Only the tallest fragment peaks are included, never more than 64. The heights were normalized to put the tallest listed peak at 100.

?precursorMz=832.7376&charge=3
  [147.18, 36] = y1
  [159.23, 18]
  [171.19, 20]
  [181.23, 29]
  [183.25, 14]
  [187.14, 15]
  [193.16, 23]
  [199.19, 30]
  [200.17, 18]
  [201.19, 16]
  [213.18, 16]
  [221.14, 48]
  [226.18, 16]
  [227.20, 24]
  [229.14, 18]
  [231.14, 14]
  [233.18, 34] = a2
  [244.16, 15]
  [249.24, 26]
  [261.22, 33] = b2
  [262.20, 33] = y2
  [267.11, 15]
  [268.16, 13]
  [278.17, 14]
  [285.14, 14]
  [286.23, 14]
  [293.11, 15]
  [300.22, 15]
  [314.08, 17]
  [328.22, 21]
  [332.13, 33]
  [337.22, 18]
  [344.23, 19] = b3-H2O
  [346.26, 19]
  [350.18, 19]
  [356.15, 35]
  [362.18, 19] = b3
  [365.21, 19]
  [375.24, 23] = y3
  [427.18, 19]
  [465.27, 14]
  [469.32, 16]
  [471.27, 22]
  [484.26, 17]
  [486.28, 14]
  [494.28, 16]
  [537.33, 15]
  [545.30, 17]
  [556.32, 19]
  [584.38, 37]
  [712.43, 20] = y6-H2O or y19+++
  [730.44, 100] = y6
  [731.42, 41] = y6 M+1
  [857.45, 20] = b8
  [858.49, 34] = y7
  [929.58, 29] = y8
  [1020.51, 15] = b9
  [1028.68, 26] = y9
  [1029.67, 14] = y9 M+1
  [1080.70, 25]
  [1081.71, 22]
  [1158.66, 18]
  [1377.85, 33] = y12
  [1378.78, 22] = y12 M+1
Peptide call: YPTFFSGGYVGYEVAKPEELDK
Confidence: confident
Modifications: none | Elemental formula: C118H166N24O36 | Calculated monoisotopic mass: 2495.1897 Da | Mass error: +0.5 ppm | Protein's organism: Apis mellifera | Neutral mass: 2495.191 Da

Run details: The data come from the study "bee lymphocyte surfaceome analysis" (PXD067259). Sampled organism(s): Apis mellifera. The proteins were cleaved with trypsin. Instrument used: Orbitrap Exploris 240. Fragmentation used: HCD. Expect fragment mass errors of up to 0.5 m/z.